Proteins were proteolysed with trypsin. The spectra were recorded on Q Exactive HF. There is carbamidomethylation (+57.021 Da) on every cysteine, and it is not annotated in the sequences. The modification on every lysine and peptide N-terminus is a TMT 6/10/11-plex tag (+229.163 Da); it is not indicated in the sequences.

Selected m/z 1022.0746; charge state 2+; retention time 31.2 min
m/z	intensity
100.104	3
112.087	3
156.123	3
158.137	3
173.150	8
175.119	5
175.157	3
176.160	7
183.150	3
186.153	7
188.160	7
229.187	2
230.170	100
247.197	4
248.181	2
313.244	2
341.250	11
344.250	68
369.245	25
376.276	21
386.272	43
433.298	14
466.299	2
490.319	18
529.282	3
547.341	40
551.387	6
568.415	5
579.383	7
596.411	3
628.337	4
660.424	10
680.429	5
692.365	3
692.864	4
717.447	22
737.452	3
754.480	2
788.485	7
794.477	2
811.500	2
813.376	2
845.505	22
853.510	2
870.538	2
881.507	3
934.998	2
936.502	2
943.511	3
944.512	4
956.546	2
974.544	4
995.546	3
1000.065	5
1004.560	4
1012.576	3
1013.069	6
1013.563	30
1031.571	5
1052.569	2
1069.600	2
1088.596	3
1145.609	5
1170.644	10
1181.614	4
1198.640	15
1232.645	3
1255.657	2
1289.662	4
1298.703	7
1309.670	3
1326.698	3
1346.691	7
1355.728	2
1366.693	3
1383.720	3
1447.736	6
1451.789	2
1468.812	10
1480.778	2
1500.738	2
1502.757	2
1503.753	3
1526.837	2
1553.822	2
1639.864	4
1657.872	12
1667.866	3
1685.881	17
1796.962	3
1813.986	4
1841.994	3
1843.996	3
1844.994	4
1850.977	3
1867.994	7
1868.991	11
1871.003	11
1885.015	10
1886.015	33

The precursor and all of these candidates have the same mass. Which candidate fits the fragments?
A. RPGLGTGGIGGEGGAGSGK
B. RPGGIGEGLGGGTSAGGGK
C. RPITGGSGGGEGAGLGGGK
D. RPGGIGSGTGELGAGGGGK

C, i.e. RPITGGSGGGEGAGLGGGK.

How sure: very high, 99%
Ions assigned: 230.170 is tag ion, 386.272 is b1, 547.341 is y4, 1013.563 is precursor-NH3^2, 845.505 is y8, 717.447 is y6, 376.276 is y1, 490.319 is y3, 1198.640 is b11, 433.298 is y2, 1657.872 is y18, 1170.644 is a11, 660.424 is y5, 788.485 is y7, 1346.691 is y15, 579.383 is b3-NH3, 1298.703 is a13, 1013.069 is precursor-H2O^2, 1447.736 is y16, 1031.571 is y10, 680.429 is b4-NH3, 1145.609 is y12, 568.415 is a3, 1181.614 is b11-NH3, 1639.864 is y18-H2O, 1289.662 is y14, 974.544 is y9, 692.864 is b14^2 iso1, 628.337 is b12^2, 1232.645 is y13, 1383.720 is b14, 112.087 is Imm-R-NH3, 1088.596 is y11, 1667.866 is b18, 692.365 is b14^2, 995.546 is b9-NH3, 1309.670 is b13-NH3, 737.452 is b5-NH3, 596.411 is b3, 881.507 is b7-NH3, 1366.693 is b14-NH3, 1012.576 is b9, 1326.698 is b13, 1355.728 is a14, 1553.822 is b16, 1069.600 is b10, 1255.657 is b12, 1052.569 is b10-NH3, 794.477 is b6-NH3, 956.546 is y9-H2O, 466.299 is b2-NH3, 811.500 is b6, 754.480 is b5